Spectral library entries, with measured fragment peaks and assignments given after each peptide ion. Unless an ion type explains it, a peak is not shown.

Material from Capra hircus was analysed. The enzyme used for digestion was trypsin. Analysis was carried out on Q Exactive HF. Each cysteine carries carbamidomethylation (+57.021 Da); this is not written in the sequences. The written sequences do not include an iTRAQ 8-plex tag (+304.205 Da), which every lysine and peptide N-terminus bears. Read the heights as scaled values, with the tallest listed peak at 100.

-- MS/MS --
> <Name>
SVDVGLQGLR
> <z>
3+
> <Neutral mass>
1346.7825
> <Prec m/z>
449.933
      m/z  Relative     label
   101.07        21     Imm-Q
   112.09         7  Imm-R-17
   143.12        31 GL-28 internal
   158.09        25     y1-17
   171.11        11 GL internal
   175.12        52        y1
   187.11        21 VD-28 internal
   215.10        11 VD internal
   271.18        11     y2-17
   288.20         5        y2
   299.17         5 GLQ internal
   305.21        12 intact tag
   328.20         8     y3-17
   345.22        31        y3
   392.24        52        b1
   455.27         8     y4-18
   456.26        18     y4-17
   463.32         7        a2
   473.28        48        y4
   491.31        14        b2
   586.37        17        y5
   606.34       100        b3
   626.36         6     y6-17
   643.39        74        y6
   705.40         5        b4
   742.46        15        y7
   857.48         9        y8
Certainty: 99%